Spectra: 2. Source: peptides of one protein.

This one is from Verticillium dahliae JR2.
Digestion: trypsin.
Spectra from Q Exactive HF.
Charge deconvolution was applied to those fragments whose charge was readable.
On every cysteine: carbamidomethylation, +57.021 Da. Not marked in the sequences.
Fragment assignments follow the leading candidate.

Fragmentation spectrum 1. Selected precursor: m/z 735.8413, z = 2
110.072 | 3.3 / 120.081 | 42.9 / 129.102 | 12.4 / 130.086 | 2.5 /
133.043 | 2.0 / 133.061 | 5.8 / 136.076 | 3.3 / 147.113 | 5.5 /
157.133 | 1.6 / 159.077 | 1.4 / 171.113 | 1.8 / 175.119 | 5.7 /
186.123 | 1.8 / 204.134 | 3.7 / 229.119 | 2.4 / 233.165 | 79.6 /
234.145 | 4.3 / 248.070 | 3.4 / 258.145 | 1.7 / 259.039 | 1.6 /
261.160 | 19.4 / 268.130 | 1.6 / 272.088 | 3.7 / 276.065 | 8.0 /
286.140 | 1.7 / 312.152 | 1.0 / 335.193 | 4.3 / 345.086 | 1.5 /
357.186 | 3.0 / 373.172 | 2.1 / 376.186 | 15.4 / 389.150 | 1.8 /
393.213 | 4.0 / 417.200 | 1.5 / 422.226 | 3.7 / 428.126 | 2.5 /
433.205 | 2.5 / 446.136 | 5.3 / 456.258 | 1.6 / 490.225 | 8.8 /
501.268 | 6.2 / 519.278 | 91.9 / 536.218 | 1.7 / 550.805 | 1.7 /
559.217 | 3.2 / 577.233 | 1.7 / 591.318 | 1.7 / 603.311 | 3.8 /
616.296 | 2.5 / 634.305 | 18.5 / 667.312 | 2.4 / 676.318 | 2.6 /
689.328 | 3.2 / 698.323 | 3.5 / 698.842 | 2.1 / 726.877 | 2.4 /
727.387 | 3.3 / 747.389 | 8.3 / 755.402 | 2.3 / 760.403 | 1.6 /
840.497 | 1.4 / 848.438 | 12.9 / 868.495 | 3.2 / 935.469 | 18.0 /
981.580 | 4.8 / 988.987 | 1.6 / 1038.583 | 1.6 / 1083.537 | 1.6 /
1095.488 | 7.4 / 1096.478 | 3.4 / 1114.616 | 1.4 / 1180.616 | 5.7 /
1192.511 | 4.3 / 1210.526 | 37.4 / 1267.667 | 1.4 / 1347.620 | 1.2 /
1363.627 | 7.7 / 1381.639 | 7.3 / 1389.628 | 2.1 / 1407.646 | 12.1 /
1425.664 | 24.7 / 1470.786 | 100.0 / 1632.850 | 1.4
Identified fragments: [(147.113, "y1"), (234.145, "y2"), (335.193, "y3"), (422.226, "y4"), (519.278, "y5"), (634.305, "y6"), (747.389, "y7"), (848.438, "y8"), (935.469, "y9"), (1210.526, "y11"), (261.160, "b2"), (376.186, "b3"), (536.218, "b4"), (129.102, "y1-H2O"), (130.086, "y1-NH3"), (501.268, "y5-H2O"), (616.296, "y6-H2O"), (1192.511, "y11-H2O"), (233.165, "a2"), (229.119, "internal ID"), (248.070, "internal CS"), (268.130, "internal PST-H2O"), (276.065, "internal DC"), (286.140, "internal PST"), (373.172, "internal PSTS"), (389.150, "internal IDC"), (417.200, "internal STID"), (120.081, "immonium F"), (133.043, "immonium C(cam)")]
Call: FIDCSTIDPSTSK
How sure: very high, 99%
Competing matches: none in contention

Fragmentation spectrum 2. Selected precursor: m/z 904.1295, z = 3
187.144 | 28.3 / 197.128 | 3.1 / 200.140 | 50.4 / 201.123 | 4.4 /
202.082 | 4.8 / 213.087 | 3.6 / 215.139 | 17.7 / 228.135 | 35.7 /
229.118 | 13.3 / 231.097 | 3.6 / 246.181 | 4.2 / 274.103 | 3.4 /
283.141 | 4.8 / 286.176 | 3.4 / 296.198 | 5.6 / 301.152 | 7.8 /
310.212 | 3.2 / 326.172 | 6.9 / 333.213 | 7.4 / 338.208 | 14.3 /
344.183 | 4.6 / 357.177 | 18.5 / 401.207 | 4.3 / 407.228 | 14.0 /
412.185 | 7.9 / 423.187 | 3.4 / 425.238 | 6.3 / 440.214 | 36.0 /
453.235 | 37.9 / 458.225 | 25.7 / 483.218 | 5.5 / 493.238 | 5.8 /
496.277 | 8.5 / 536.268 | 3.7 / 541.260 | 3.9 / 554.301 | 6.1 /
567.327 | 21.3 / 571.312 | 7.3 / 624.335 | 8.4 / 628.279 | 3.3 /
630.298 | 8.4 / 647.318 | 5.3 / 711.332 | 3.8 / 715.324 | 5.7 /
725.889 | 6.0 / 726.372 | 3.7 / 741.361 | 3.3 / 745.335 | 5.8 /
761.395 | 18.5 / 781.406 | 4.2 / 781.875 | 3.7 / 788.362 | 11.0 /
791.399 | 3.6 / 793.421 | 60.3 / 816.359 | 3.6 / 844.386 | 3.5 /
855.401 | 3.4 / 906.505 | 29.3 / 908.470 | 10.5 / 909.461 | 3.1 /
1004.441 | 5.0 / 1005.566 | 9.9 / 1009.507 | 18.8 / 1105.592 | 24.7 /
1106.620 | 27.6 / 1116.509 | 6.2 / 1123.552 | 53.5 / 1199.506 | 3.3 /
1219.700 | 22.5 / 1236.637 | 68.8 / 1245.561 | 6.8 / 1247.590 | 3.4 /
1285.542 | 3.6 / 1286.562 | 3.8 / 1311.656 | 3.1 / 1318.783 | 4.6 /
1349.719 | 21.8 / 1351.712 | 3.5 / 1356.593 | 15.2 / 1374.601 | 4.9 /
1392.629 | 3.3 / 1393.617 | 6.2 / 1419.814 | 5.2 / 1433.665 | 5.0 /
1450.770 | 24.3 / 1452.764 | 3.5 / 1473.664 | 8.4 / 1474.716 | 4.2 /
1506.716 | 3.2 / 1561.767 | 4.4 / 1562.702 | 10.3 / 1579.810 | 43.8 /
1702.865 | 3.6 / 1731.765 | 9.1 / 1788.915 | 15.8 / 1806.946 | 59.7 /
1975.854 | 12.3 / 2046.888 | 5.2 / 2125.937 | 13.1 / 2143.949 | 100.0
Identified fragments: [(246.181, "y2"), (567.327, "y5"), (793.421, "y7"), (906.505, "y8"), (1005.566, "y9"), (1106.620, "y10"), (1219.700, "y11"), (1318.783, "y12"), (1419.814, "y13"), (215.139, "b2"), (286.176, "b3"), (401.207, "b4"), (630.298, "b7"), (745.335, "b8"), (816.359, "b9"), (1004.441, "b11"), (1392.629, "b15"), (197.128, "b2-H2O"), (541.260, "b6-H2O"), (1374.601, "b15-H2O"), (1473.664, "b16-H2O"), (187.144, "a2"), (274.103, "internal ADS"), (310.212, "internal VLP"), (647.318, "internal PEPSHV")]
Call: TLADSAADASTDATTVITVLPEPSHVK
How sure: very high, 99%
Competing matches: none in contention

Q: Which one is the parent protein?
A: 3-hydroxyisobutyrate dehydrogenase (BJF96_g8398, A0A2J8FI88).

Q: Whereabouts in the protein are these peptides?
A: TLADSAADASTDATTVITVLPEPSHVK (84-110), FIDCSTIDPSTSK (128-140).

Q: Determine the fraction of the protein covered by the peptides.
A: The protein has 336 residues and they cover 40 of them (12%).